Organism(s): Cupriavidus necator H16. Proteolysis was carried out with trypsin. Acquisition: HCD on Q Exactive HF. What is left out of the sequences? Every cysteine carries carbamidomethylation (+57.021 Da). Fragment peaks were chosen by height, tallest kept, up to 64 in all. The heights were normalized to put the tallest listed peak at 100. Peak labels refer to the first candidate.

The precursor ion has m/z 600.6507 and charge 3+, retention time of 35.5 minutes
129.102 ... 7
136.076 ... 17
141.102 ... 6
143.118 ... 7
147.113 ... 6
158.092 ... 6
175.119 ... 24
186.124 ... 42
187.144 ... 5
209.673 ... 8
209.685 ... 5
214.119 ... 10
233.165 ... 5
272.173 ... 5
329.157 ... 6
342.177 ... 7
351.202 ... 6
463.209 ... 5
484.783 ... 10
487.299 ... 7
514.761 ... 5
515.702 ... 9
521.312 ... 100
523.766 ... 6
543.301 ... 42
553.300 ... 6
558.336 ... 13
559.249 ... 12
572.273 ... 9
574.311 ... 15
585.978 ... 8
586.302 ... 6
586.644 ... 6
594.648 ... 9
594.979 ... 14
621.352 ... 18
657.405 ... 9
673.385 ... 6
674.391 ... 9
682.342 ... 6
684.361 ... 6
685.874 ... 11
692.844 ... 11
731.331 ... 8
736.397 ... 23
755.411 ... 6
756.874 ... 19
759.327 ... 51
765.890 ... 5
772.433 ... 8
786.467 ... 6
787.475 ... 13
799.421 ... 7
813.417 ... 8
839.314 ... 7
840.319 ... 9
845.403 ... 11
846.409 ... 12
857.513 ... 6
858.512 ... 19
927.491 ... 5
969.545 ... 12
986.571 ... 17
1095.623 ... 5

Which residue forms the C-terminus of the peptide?
The residue is arginine (R).

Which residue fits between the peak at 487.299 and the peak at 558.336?
The separation is 71.037, consistent with alanine (A) at residue mass 71.037.

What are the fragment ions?
- 175.119: y1+ +R
- 487.299: y4+ +AQL
- 558.336: y5+ +A
- 657.405: y6+ +V
- 772.433: y7+ +D
- 521.312: y9++ +LR
- 621.352: y11++ +AE
- 685.874: y12++ +E
- 736.397: y13++ +T
- 543.301: y14+++ +R
- 329.157: b3+ +GDR
- 559.249: b5+ +TE
- 759.327: b7+ +AE
- 514.761: b9++ +LR
- 572.273: b10++ +D
- 692.844: b13++ +VAA
- 756.874: b14++ +Q
- 813.417: b15++ +L
- 158.092: y1-NH3+
- 755.411: y7-NH3+
- 731.331: a7+
- 594.648: p-H2O+++
- 594.979: p-NH3+++

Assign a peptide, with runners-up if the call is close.
GDRTEAELRDVAAQLR (0.99)
Likely co-fragmented peptide: NVQALVENLAK (2+, m/z 599.84): y1+ 147.113, b2+ 214.119, b3+ 342.177, y6+ 673.385, y7+ 786.467, y8+ 857.513